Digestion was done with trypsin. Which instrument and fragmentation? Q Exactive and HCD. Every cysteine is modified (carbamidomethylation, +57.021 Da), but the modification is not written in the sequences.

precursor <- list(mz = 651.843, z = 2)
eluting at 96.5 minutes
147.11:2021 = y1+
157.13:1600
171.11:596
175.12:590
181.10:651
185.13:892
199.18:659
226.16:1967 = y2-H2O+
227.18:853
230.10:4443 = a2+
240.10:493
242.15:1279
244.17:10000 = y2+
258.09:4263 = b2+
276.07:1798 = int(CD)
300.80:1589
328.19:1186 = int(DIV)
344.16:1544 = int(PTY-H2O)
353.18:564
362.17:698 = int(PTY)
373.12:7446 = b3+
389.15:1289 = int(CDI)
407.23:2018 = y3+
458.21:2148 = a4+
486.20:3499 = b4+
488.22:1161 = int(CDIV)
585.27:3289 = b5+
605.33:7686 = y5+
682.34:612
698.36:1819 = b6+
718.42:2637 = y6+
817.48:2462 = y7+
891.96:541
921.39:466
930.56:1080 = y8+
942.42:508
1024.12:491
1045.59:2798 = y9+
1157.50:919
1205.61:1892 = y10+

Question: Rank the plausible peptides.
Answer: PCDIVIPTYPK (near certain, 99%)

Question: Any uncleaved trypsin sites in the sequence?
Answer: There are none.

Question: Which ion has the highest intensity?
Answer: The signal at m/z 244.17 is annotated y2+: the last 2 residues (PK), charge 1+.

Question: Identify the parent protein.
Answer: Sulfotransferase 1B1 (Sult1b1, P52847), residues 38 to 48.